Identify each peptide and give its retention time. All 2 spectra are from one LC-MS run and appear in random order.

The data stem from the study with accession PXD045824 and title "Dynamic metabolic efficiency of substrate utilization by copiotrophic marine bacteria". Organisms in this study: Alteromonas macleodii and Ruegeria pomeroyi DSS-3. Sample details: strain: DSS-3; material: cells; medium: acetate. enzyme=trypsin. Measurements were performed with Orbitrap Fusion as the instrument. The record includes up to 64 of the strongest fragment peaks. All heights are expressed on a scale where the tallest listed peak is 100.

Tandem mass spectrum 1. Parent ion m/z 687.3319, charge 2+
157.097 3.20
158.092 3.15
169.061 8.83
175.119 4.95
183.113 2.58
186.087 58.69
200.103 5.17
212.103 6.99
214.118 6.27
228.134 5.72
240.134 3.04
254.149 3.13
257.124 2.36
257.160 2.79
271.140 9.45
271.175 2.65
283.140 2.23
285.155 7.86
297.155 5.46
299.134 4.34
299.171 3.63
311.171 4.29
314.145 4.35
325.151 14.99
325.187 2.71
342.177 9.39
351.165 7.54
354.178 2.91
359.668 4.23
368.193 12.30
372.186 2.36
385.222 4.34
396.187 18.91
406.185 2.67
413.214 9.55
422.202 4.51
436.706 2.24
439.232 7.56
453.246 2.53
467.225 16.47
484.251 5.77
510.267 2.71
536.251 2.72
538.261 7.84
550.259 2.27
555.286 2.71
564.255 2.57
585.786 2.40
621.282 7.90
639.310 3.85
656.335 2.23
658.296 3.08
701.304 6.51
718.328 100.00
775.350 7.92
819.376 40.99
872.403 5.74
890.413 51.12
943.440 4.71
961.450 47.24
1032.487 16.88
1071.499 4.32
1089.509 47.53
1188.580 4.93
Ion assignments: internal VG 157.097 | a2 158.092 | b2-NH3 169.061 | y1 175.119 | b2 186.087 | internal GAA 200.103 | internal PGG 212.103 | internal NV 214.118 | internal VGA 228.134 | a3 257.160 | internal NVG 271.140 | b3 285.155 | internal VGAA 299.171 | b4-NH3 325.151 | b4 342.177 | y8++ 359.668 | a5 385.222 | b5-NH3 396.187 | y4 406.185 | b5 413.214 | y10-H2O++ 436.706 | b6-NH3 467.225 | b6 484.251 | y13-H2O++ 536.251 | b7-NH3 538.261 | b7 555.286 | y6 564.255 | y14-H2O++ 585.786 | y7 621.282 | b8-NH3 639.310 | b8 656.335 | y8-NH3 701.304 | y8 718.328 | y9 819.376 | y10-H2O 872.403 | y10 890.413 | y11-H2O 943.440 | y11 961.450 | y12 1032.487 | y13-H2O 1071.499 | y13 1089.509 | y14 1188.580
Leading candidate: ANVGAAATPGGTGACR
Estimated confidence: high, 98%
Competing matches: -
RT: 42.2 min

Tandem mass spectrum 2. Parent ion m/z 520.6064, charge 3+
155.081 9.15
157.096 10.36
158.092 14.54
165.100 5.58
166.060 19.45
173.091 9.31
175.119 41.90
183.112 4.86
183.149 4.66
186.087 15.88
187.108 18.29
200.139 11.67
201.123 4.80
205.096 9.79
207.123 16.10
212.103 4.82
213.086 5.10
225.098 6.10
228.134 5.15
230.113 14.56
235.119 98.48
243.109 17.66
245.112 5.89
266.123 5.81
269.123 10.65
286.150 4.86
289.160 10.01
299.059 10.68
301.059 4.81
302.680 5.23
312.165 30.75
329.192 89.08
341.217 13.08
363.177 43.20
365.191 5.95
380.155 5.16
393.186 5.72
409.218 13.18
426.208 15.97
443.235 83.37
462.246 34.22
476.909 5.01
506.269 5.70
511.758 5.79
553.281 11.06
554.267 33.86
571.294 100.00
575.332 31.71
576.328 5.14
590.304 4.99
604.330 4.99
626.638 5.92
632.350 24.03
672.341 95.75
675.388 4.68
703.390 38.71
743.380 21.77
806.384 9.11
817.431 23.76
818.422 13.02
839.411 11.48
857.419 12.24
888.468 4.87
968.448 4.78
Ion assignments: internal PG 155.081 | y1-NH3 158.092 | y3++ 165.100 | internal AT 173.091 | y1 175.119 | internal AN 186.087 | internal QV-CO 200.139 | a2 207.123 | internal NP 212.103 | internal QV 228.134 | internal TQ 230.113 | b2 235.119 | internal QN 243.109 | internal HQ 266.123 | internal NPG 269.123 | y5++ 286.150 | y3-NH3 312.165 | y3 329.192 | internal QVL 341.217 | b3 363.177 | internal HQV 365.191 | b8++ 409.218 | y4-NH3 426.208 | y4 443.235 | b4 462.246 | y5-NH3 554.267 | y5 571.294 | b5 575.332 | b6 632.350 | y6 672.341 | b7 703.390 | y7 743.380 | b8 817.431 | y8-H2O 839.411 | y8 857.419 | b9 888.468 | y10-NH3 968.448
Leading candidate: PHQVLGANATQNPGR
Estimated confidence: high, 99%
Competing matches: -
RT: 40.1 min